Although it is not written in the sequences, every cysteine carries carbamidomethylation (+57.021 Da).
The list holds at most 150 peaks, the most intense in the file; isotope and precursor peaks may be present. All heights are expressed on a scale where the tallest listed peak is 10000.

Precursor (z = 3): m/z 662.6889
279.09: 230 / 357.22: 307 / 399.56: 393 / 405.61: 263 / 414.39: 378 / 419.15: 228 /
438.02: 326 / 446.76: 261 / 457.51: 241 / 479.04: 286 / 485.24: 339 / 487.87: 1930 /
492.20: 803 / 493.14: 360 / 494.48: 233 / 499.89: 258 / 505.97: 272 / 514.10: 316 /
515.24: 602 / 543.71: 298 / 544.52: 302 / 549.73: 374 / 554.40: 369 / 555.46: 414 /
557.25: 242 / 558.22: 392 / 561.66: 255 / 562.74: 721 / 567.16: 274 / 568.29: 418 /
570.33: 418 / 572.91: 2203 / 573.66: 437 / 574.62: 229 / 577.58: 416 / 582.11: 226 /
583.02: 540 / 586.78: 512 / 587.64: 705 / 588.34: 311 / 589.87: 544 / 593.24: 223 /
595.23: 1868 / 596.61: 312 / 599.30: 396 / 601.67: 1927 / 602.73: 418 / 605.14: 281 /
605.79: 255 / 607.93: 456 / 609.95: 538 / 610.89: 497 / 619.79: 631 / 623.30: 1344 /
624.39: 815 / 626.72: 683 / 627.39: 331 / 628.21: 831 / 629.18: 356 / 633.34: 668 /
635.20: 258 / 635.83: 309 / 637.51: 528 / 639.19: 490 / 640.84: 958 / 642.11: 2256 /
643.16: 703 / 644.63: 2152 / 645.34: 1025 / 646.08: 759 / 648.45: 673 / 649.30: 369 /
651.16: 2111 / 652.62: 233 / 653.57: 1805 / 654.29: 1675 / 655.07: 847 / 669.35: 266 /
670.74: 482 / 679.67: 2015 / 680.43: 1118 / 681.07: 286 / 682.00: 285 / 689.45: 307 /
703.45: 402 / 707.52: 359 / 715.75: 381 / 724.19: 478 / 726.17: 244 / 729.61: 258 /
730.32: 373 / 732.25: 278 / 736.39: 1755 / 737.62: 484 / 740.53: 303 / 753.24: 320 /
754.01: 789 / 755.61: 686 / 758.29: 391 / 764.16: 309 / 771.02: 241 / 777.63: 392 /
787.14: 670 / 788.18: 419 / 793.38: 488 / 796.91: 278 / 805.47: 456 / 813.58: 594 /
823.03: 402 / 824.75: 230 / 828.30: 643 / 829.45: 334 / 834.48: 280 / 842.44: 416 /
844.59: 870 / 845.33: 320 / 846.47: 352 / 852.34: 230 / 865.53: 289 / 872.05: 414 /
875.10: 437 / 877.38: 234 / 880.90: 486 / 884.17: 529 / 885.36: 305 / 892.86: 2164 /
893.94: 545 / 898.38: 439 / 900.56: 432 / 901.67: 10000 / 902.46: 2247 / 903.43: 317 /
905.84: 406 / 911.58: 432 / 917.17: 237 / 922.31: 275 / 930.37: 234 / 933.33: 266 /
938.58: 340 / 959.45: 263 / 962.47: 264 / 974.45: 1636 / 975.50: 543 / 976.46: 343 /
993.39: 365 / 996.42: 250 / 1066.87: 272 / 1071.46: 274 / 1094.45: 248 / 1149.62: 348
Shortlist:
1. ALNDTIITGIPTTIDYHK | 0.99
Modifications: none | Formula: C89H144N22O29 | Monoisotopic mass: 1985.0470 Da | Mass error: -1.0 ppm | Bonds covered: 7 of 17 | Taxon: Ceratopteris richardii
Fragment ions:
y8^2: 487.87
b5: 515.24
y10^2: 572.91
y16^3: 601.67
y11^2: 623.30
b6: 628.21
b6 iso1: 629.18
y12^2: 679.67
y13^2: 736.39
b8: 842.44
y15^2: 844.59
y16^2: 901.67
y8: 974.45
y8 iso1: 975.50

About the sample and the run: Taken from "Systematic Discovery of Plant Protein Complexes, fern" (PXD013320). Species sampled: Ceratopteris richardii. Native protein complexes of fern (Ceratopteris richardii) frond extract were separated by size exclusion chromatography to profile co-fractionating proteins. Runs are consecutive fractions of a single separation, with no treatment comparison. The sample: run type: fraction series; material: frond extract; extract: native extract, size exclusion chromatography. The digestion used trypsin. Spectra from Orbitrap Fusion. Fragment masses are of low resolution, good to about 0.5 m/z.